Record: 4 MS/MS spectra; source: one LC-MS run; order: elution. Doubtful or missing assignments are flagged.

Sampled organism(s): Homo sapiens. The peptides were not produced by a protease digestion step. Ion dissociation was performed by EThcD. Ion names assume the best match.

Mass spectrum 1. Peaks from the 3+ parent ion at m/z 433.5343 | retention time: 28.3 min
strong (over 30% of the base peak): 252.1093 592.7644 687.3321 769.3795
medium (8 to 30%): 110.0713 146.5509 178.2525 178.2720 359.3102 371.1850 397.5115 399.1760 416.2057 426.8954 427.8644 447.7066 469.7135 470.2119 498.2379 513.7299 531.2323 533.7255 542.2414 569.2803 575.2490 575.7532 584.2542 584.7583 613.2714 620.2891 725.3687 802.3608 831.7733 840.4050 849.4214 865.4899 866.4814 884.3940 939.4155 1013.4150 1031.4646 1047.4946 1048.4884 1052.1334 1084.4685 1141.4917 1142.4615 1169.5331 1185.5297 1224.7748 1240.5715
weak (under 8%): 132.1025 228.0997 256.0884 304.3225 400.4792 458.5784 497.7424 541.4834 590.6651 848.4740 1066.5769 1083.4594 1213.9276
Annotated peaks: y1 (132.10) | y9 (1047.49) | y10^2 (592.76) | z5 (498.24) | z6 (613.27) | z7 (769.38) | z8 (884.39) | z9 (1031.46) | z10^2 (584.76) | b2 (252.11) | b3 (399.18) | b9^2 (533.73) | b10^2 (584.25) | c3 (416.21) | c4 (531.23) | c5 (687.33) | c6 (802.36) | c7 (939.42) | c7^2 (470.21) | c8^2 (513.73) | c9 (1083.46) | c9^2 (542.24) | z10+H (1169.53) | b10-H2O^2 (575.25) | a3 (371.19) | precursor-NH3^3 (427.86) | immonium H (110.07) | b10-H2O^2 M+1 (575.75) | c9 M+1 (1084.47)
Call: NHFDRDHSGTL
Conf.: 99%
Not ruled out: none close
Formula: C54H79N19O19
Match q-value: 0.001

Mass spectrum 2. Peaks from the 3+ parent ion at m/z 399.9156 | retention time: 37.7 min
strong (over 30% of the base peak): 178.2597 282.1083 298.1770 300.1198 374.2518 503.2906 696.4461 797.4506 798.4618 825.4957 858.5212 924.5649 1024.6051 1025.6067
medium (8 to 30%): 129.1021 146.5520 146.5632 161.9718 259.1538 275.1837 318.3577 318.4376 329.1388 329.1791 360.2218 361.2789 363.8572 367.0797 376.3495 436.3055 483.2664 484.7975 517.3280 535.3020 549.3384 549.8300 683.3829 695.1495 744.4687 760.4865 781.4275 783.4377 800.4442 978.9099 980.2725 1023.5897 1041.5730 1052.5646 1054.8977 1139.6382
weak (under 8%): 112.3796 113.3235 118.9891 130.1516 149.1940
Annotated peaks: no assignments
Call: no peptide assigned

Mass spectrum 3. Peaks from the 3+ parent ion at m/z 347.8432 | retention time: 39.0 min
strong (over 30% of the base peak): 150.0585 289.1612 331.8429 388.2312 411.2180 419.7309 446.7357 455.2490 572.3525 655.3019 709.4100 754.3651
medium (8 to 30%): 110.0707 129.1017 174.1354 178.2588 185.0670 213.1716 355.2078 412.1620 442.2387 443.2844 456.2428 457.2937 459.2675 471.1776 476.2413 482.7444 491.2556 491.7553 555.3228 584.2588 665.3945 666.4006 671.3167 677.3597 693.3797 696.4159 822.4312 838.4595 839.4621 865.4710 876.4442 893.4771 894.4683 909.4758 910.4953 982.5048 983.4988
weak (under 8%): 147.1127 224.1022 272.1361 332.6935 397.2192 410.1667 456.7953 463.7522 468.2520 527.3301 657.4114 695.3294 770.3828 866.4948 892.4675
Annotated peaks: y1 (150.06) | y6 (671.32) | y7 (770.38) | y8^2 (463.75) | z4 (471.18) | z5 (584.26) | z6 (655.30) | z7 (754.37) | b2 (272.14) | b4 (442.24) | b5 (555.32) | b7^2 (411.22) | b8 (892.47) | b8^2 (446.74) | c2 (289.16) | c3 (388.23) | c4 (459.27) | c5 (572.35) | c6 (709.41) | c6^2 (355.21) | c7 (838.46) | c7^2 (419.73) | c8 (909.48) | c8^2 (455.25) | a5 (527.33) | immonium H (110.07)
Call: DRVAIHEAM
Conf.: 99%
Not ruled out: none close
Formula: C43H72N14O14S
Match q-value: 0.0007

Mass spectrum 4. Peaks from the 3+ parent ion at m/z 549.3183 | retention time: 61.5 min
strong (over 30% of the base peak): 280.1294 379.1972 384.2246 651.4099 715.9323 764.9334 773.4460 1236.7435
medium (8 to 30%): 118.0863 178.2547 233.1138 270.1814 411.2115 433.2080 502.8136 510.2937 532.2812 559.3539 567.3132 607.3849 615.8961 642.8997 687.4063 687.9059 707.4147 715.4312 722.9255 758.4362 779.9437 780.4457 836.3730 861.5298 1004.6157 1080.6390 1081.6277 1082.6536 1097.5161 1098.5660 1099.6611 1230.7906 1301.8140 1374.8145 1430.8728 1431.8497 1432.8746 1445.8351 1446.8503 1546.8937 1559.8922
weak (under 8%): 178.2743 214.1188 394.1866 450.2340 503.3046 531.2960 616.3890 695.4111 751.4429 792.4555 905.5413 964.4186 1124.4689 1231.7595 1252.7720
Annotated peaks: y1 (118.09) | y2 (233.11) | y7 (758.44) | y11 (1252.77) | z10 (1080.64) | z11 (1236.74) | z12^2 (687.41) | z13^2 (722.93) | z14^2 (779.94) | b4 (394.19) | b11^2 (607.38) | b12^2 (642.90) | b13^2 (707.41) | b14^2 (764.93) | c4 (411.21) | c5 (567.31) | c6 (695.41) | c7 (792.46) | c8 (905.54) | c9 (1004.62) | c9^2 (502.81) | c10^2 (559.35) | c11 (1230.79) | c11^2 (615.90) | c12 (1301.81) | c12^2 (651.41) | c13 (1430.87) | c13^2 (715.93) | c14^2 (773.45) | z12+H (1374.81) | z14+H (1559.89) | b5-H2O (532.28) | b10-H2O (1082.65) | z12^2 M+1 (687.91) | z14^2 M+1 (780.45)
Call: ANAHRKPLVIIAEDV
Conf.: 99%
Not ruled out: none close
Formula: C73H124N22O21
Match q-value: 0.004